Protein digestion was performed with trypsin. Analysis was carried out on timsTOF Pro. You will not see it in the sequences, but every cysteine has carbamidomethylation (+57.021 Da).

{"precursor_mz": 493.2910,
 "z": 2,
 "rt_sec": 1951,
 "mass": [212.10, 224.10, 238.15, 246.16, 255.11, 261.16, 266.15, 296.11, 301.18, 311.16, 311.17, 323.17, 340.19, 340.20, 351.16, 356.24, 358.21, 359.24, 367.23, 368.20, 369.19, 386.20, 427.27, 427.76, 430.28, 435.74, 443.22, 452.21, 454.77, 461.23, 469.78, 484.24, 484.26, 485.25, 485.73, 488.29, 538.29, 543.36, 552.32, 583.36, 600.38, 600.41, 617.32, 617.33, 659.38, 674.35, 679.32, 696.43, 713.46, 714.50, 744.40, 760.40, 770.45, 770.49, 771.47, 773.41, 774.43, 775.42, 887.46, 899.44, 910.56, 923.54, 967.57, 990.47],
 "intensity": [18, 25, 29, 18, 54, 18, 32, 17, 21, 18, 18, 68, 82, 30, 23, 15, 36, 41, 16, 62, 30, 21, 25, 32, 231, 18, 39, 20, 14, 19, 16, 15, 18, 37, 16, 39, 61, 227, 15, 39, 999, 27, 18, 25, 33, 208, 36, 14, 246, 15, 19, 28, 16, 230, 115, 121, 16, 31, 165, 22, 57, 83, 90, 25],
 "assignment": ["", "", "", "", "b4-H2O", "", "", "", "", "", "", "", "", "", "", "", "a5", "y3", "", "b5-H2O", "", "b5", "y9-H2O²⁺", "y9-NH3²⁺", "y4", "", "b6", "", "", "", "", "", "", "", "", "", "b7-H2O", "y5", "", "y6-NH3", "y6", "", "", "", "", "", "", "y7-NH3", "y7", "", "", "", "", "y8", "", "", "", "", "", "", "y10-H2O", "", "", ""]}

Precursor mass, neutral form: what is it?
Neutral mass = 2 × (m/z − 1.00728) = 984.567 Da.

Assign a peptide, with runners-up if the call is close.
{"GGTGLGLAIAR": "99%"}

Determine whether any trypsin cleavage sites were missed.
No missed cleavages.

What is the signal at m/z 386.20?
That peak, m/z 386.20, is b5: the first 5 residues (GGTGL), charge 1+.

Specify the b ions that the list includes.
b5 and b6.